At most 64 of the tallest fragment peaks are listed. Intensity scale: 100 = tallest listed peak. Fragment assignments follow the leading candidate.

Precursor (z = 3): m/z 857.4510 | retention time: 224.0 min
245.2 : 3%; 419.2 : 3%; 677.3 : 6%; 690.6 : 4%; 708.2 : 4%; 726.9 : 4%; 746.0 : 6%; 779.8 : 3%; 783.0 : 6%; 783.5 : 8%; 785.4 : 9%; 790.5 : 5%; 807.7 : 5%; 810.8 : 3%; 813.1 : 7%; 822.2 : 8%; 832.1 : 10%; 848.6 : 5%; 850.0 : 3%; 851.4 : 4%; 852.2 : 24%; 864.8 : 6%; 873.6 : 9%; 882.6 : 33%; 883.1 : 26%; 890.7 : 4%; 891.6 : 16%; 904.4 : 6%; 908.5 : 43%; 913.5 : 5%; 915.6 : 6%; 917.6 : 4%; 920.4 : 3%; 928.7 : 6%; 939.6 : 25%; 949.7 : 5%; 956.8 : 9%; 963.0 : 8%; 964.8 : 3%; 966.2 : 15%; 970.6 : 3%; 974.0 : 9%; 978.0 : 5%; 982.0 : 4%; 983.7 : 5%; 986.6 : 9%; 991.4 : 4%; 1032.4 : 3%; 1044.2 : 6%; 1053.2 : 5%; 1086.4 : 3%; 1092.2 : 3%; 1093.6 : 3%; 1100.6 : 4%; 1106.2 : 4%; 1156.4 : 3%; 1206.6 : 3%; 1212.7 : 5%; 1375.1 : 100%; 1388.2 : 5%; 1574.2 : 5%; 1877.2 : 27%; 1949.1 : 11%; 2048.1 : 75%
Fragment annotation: y13++ = 726.9 | y14++ = 783.5 | y15++ = 832.1 | y16++ = 882.6 | y17 = 1877.2 | y19++ = 1086.4 | b7 = 807.7 | b8 = 908.5 | b17 = 1949.1 | b19++ = 1092.2 | b21++ = 1156.4 | b22++ = 1212.7 | y16-H2O++ = 873.6 | b7-NH3 = 790.5 | b8-NH3 = 891.6 | b10-H2O = 1100.6 | b17-H2O++ = 966.2
Call: GDNLYMLTPIVPETWFASFAGLK
ID confidence: 0.90
Not ruled out: none close
Chemical formula: C122H180N26O33S
Calculated mass: 2569.2927 Da
Mass error: +15.0 ppm
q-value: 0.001
Species: Desulfonema limicola
Measured neutral mass: 2569.331 Da
Residues whose order the peaks leave open: G1-L4, Y5-M6, V11-A17, S18-F19, A20-G21

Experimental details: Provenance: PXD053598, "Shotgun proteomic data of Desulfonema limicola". Species of origin: Desulfonema limicola str. Jadebusen. Cleaved with trypsin. The measurements were made on Bruker Daltonics amaZon series. Fragment m/z values are accurate only to about 0.5.